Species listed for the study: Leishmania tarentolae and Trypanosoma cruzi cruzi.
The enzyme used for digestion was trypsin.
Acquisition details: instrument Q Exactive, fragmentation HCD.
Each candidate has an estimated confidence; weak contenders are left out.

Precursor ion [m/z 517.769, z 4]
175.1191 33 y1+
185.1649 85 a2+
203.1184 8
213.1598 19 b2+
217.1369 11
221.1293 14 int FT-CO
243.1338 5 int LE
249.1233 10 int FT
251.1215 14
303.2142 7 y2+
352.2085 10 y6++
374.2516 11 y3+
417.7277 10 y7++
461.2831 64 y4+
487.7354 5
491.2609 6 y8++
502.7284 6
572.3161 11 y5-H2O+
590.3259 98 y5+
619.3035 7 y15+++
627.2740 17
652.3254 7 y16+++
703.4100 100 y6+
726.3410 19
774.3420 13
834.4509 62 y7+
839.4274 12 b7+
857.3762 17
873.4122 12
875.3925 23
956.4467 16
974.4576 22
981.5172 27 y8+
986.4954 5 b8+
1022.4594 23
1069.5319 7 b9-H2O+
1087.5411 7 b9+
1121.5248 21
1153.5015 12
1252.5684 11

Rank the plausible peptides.
IVERPEDFTFMLESAKR (99%)

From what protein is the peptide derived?
Methylcrotonoyl-coa carboxylase biotinylated subunitprotein-like protein (LtaPh_3136200, A0A640KPA4, Leishmania tarentolae), residues 226 to 242.